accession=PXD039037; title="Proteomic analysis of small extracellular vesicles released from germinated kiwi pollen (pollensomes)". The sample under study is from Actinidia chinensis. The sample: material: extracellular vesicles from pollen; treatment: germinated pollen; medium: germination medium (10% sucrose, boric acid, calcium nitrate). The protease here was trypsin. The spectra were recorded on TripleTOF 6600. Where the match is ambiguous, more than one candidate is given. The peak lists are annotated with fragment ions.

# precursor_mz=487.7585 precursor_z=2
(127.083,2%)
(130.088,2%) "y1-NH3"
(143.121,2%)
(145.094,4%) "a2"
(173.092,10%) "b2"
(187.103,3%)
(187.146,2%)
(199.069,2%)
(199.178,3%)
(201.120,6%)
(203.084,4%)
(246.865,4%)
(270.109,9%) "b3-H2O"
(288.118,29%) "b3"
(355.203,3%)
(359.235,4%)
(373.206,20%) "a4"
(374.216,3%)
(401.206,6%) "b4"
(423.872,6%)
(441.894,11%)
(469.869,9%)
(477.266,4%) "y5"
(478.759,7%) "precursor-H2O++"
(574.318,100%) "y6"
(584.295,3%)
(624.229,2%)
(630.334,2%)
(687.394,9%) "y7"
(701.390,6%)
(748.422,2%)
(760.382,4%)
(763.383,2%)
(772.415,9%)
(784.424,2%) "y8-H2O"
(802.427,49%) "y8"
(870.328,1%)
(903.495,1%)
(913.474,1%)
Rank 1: ATDIPGSVSK - 0.99
Matched intensity: 72% | Cleavages seen: 4 of 9 | Neutral mass: 973.502 Da